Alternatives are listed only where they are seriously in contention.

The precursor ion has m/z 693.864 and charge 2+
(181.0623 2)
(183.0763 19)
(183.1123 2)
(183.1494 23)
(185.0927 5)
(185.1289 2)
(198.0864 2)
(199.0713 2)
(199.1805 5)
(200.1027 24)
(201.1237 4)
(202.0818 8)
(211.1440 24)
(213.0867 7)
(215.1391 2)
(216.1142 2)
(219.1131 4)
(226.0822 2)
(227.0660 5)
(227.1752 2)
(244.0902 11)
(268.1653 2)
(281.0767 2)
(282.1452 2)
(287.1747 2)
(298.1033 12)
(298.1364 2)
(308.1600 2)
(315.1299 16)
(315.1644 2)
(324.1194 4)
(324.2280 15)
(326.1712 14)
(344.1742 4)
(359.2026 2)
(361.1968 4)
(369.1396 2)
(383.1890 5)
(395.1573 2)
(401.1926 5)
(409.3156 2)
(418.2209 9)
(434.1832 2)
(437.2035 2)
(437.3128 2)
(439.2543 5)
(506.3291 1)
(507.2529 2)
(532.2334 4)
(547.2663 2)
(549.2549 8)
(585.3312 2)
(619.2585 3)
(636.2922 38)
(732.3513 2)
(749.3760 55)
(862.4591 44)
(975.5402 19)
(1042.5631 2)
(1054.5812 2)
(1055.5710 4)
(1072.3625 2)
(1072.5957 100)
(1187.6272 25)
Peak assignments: 361.1968 = y2+ +WR | 418.2209 = y3+ +G | 549.2549 = y4+ +M | 636.2922 = y5+ +S | 749.3760 = y6+ +L | 862.4591 = y7+ +L | 975.5402 = y8+ +L | 1072.5957 = y9+ +P | 1187.6272 = y10+ +D | 200.1027 = b2+ +AQ | 315.1299 = b3+ +D | 344.1742 = y2-NH3+ | 401.1926 = y3-NH3+ | 532.2334 = y4-NH3+ | 619.2585 = y5-NH3+ | 732.3513 = y6-NH3+ | 1054.5812 = y9-H2O+ | 1055.5710 = y9-NH3+ | 183.0763 = b2-NH3+ | 298.1033 = b3-NH3+ | 395.1573 = b4-NH3+ | 507.2529 = b5-H2O+ | 183.1123 = internal-LS-H2O | 183.1494 = internal-PL-CO | 185.0927 = internal-DP-CO | 199.1805 = internal-LL-CO | 201.1237 = internal-LS | 211.1440 = internal-PL | 213.0867 = internal-DP | 227.1752 = internal-LL | 244.0902 = internal-QD | 324.2280 = internal-PLL | 326.1712 = internal-DPL | 437.3128 = internal-PLLL | 439.2543 = internal-DPLL
Call: AQDPLLLSMGWR
Assignment confidence: secure, 99%
PTMs: none | Monoisotopic mass: 1385.7126 Da | Share of listed intensity explained: 88% | Cleavages seen: 9 of 11 | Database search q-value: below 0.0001 | Source protein: Bms1-type G domain-containing protein (LMXM_28_1880, E9B007) | Measured neutral mass: 1385.713 Da

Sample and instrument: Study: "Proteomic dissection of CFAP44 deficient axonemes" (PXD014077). Sample: Leishmania mexicana MHOM/GT/2001/U1103. Conditions of this sample: strain: MHOM/GT/2001/U1103 Cas9 T7; material: flagellar skeletons (axonemes) of promastigotes; genotype: parental (Cas9 T7); extract: detergent- and salt-insoluble flagellar skeleton fraction. Cleavage enzyme: trypsin. MS2 spectra: HCD, acquired on Q Exactive.